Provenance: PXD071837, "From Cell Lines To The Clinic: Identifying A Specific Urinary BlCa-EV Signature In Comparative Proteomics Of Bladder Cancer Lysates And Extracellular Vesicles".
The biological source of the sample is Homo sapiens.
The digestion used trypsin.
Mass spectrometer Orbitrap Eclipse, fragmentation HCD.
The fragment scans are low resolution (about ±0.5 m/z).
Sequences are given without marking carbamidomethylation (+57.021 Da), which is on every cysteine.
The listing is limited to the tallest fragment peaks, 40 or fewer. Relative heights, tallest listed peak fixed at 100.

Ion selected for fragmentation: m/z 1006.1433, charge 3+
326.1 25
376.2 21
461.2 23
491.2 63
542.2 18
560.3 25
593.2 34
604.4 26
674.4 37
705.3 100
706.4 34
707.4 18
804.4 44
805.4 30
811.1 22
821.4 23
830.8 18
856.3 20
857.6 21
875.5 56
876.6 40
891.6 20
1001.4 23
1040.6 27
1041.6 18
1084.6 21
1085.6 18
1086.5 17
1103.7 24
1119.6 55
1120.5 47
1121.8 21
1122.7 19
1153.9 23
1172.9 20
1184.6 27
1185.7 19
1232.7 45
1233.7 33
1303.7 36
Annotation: 376.2 -> y3, 461.2 -> b4, 491.2 -> y4, 542.2 -> b5-H2O, 560.3 -> b5, 604.4 -> y5, 674.4 -> b6, 705.3 -> y6, 706.4 -> y6 13C, 804.4 -> y7, 857.6 -> b16²⁺ or y8-H2O, 875.5 -> y8, 876.6 -> y8 13C, 1001.4 -> b9, 1084.6 -> b10-H2O, 1085.6 -> b10-H2O 13C, 1119.6 -> y10, 1120.5 -> y10 13C, 1232.7 -> y11, 1233.7 -> y11 13C, 1303.7 -> y12
Proposed peptide: ETTEVNPETTPEVTNAALDEAVTIDNDK
Match confidence: 0.90
Runners-up: none found
Mods: none
Formula: C125H202N32O54
Source protein: Protein MGARP (MGARP, Q8TDB4)
Protein's organism: Homo sapiens
Measured neutral mass: 3015.408 Da
Residues whose order the peaks leave open: E1-E4, P7-T9, T10-A16, D19-E20, N26-K28